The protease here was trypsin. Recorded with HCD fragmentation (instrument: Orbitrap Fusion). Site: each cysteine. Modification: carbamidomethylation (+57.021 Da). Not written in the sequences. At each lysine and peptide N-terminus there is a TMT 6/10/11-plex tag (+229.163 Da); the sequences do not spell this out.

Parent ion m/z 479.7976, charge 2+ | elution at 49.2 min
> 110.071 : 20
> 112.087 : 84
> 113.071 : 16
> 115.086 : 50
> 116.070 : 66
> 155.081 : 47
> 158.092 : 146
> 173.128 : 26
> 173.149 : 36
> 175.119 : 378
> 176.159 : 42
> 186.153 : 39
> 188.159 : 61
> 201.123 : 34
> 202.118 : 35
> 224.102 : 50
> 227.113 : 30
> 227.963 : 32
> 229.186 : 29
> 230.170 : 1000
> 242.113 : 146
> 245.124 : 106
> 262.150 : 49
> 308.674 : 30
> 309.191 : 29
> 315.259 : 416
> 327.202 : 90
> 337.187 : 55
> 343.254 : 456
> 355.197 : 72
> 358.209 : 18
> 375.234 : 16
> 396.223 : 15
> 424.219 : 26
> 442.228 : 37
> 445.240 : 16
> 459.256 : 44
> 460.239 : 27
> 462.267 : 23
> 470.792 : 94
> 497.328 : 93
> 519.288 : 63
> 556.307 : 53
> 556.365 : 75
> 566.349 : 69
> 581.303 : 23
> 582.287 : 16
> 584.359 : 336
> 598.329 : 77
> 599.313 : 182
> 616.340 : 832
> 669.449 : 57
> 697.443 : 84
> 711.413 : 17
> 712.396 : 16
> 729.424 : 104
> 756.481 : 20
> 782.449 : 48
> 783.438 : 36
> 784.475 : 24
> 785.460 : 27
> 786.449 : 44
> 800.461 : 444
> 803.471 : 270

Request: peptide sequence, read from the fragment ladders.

Precursor m/z 479.7976, charge 2+, neutral mass 957.581 Da.

y series, C-terminal end first, starting from the mass of water plus a proton (19.018):
y1 175.119: +156.101 = R
y2 262.150: +87.031 = S
y3 375.234: +113.084 = L/I
y4 462.267: +87.033 = S
y5 519.288: +57.021 = G
y6 616.340: +97.052 = P
Step from the final y ion to the whole peptide (MH+): 342.25 = L/I with the terminal +229.16

The b series is read from the N-terminus and starts from a proton (1.007):
b1 343.254: +342.247 = L/I with the terminal +229.16
b3 497.328: +154.074 = a gap that fits G + P (order open)
b4 584.359: +87.031 = S
b5 697.443: +113.084 = L/I
b6 784.475: +87.032 = S
Delta mass, final b ion to full peptide (MH+ minus water): 156.10 = R

The matched peptide is LPGSLSR, calculated mass 957.581 Da. Caveat: nothing in these steps tells L from I.

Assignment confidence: very strong
Interpreted peaks: y1 (175.119) | y2 (262.150) | y3 (375.234) | y4 (462.267) | y5 (519.288) | y6 (616.340) | y6(2+) (308.674) | b1 (343.254) | b3 (497.328) | b4 (584.359) | b5 (697.443) | b6 (784.475) | y1-NH3 (158.092) | y2-NH3 (245.124) | y3-NH3 (358.209) | y4-NH3 (445.240) | y6-H2O (598.329) | y6-NH3 (599.313) | b4-H2O (566.349) | a1 (315.259) | a4 (556.365) | a5 (669.449) | a6 (756.481) | p-H2O(2+) (470.792) | internal PG (155.081) | internal SL-CO (173.128) | internal SL (201.123) | internal PGS-H2O (224.102) | internal PGS (242.113) | internal PGSL (355.197) | internal PGSLS (442.228) | imm(R-NH3) (112.087) | intact tag (230.170)